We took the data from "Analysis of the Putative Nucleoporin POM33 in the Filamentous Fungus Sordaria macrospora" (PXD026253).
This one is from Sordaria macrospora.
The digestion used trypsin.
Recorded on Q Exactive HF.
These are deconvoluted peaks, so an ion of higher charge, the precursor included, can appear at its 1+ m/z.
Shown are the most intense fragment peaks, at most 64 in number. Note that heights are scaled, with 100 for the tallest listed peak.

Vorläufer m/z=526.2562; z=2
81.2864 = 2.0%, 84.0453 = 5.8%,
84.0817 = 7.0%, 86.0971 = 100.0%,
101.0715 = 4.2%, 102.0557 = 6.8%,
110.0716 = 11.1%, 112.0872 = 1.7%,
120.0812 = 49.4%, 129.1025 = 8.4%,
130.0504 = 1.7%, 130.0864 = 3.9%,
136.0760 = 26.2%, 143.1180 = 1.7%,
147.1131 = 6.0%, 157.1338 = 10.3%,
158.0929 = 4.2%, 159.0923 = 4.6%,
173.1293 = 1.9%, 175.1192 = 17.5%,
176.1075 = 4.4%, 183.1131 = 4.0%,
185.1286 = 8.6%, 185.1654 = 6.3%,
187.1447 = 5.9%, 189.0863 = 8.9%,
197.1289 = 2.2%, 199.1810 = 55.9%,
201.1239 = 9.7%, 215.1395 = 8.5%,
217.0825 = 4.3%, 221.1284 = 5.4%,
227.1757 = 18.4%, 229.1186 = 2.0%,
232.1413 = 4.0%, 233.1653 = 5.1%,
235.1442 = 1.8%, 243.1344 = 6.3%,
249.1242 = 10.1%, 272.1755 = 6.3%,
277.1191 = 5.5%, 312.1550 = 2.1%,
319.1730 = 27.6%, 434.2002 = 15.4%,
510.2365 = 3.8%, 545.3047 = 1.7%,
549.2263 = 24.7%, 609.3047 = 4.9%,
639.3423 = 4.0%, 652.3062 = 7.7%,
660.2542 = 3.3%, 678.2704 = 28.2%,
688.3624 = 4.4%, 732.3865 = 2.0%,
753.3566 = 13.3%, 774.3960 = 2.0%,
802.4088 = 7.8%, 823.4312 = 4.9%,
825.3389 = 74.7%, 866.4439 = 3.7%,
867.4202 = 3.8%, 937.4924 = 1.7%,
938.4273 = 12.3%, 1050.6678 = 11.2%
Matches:
1. LLFEDDGSR | confident, 99%
Mass error: -0.3 ppm | Share of listed intensity explained: 64% | Precursor neutral mass: 1050.498 Da | Residues the ladder does not order: G7-S8
Annotation: 84.0453 (imm(E-18)), 86.0971 (imm(L/I)), 102.0557 (imm(E)), 112.0872 (imm(R-17)), 120.0812 (imm(F)), 158.0929 (y1-17), 175.1192 (y1), 199.1810 (a2), 227.1757 (b2), 249.1242 (internal FE-28), 277.1191 (internal FE), 319.1730 (y3), 434.2002 (y4), 549.2263 (y5), 660.2542 (y6-18), 678.2704 (y6), 825.3389 (y7), 938.4273 (y8)